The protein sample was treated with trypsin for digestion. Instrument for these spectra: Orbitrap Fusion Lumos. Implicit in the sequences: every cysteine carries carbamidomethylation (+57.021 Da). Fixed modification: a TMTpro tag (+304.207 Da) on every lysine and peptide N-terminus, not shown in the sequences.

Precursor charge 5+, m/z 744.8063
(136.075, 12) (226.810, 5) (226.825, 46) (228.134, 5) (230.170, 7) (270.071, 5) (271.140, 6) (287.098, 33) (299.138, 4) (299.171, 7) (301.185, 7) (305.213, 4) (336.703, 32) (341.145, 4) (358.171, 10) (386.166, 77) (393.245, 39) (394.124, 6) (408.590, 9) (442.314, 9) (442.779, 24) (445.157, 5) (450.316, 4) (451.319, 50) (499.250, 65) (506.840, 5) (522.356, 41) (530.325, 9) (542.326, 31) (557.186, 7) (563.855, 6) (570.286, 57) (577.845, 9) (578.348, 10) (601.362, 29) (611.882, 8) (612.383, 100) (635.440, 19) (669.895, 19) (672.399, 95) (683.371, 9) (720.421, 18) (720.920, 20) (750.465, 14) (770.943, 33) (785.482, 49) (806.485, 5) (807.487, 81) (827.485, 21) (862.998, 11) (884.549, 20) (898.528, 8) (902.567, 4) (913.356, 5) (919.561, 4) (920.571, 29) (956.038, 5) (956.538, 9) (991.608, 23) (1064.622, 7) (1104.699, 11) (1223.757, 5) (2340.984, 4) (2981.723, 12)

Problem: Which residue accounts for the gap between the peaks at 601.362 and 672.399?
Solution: The residue matching the gap of 71.037 is alanine (A), residue mass 71.037.

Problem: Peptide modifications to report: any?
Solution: No.

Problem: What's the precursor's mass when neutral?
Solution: 3718.995 Da [(m/z − 1.00728) × 5].

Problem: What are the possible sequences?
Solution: GPAAALVQAAYYDDVDAALTTDPNEKK [confident, 99%]

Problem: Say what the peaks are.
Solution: 136.075 imm(Y), 271.140 int(QAA), 299.171 int(VQA), 305.213 whole tag, 341.145 int(PNE), 394.124 int(YDD), 408.590 y5+++, 442.314 y2++, 445.157 int(DDVD), 451.319 y1, 506.840 y3++, 530.325 b3, 557.186 int(YYDD), 563.855 y4++, 601.362 b4, 612.383 y5++, 669.895 y6++, 672.399 b5, 720.421 y7++, 720.920 y7++ iso1, 770.943 y8++, 785.482 b6, 827.485 y9++, 862.998 y10++, 884.549 b7, 898.528 y11++, 956.038 y12++, 956.538 y12++ iso1, 1223.757 y5

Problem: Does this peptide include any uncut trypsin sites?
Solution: 1, C-terminal to K26.

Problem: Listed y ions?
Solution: y1, y2, y3, y4, y5, y6, y7, y8, y9, y10, y11 and y12.

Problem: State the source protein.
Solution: PLD phosphodiesterase domain-containing protein (Bd3603, Q6MHE6), residues 405 to 431.